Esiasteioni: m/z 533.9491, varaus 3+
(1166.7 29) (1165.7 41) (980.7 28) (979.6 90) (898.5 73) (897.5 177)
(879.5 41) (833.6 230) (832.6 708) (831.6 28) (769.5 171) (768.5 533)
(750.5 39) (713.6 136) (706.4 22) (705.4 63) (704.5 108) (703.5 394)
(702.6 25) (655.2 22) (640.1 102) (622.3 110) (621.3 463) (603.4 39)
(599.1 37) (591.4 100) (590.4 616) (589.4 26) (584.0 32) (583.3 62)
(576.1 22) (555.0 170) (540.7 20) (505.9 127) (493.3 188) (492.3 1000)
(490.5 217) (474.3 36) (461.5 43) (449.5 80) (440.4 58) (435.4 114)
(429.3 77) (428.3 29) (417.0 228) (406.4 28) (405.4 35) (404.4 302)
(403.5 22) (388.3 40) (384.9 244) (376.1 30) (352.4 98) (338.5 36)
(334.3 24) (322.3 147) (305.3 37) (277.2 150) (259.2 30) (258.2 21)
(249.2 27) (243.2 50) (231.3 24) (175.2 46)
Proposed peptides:
* (itraq8)-VGEIEFEGLM(ox)R (prob. 99%)
PTMs: an iTRAQ 8-plex tag on the N-terminus and oxidation on M10
Chemical formula: C63[13C]7H114N17[15N]O22S
Theoretical neutral mass: 1598.8281 Da
Explained intensity: 89%
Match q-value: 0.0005
From protein: Gamma-adducin (Add3, Q62847)
Location: 366-376
Peak identities: y(1) (175.2); y(2)-NH3 (305.3); y(2) (322.3); b(4)²⁺ (352.4); y(6)²⁺ (384.9); b(1) (404.4); b(1) M+1 (405.4); b(5)²⁺ (417.0); y(3) (435.4); y(7)²⁺ (449.5); b(2) (461.5); y(4)-H2O (474.3); b(6)²⁺ (490.5); y(4) (492.3); y(4) M+1 (493.3); y(8)²⁺ (505.9); b(7)²⁺ (555.0); b(8)²⁺ (583.3); b(3) (590.4); b(3) M+1 (591.4); y(10)²⁺ (599.1); y(5)-H2O (603.4); y(5) (621.3); y(5) M+1 (622.3); b(9)²⁺ (640.1); b(4) (703.5); b(4) M+1 (704.5); b(10)²⁺ (713.6); y(6)-H2O (750.5); y(6) (768.5); y(6) M+1 (769.5); b(5) (832.6); b(5) M+1 (833.6); y(7)-H2O (879.5); y(7) (897.5); y(7) M+1 (898.5); b(6) (979.6); b(6) M+1 (980.7); b(8) (1165.7); b(8) M+1 (1166.7)

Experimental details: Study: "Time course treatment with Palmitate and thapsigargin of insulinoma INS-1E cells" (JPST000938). Organism of origin: Rattus rattus. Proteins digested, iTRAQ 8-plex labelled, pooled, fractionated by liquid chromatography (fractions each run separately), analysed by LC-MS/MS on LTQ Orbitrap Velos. Digestion of the proteins employed trypsin. The measurements used LTQ Orbitrap Velos as the mass spectrometer and CID for fragmentation. MS2 resolution: low (0.5 m/z tolerance).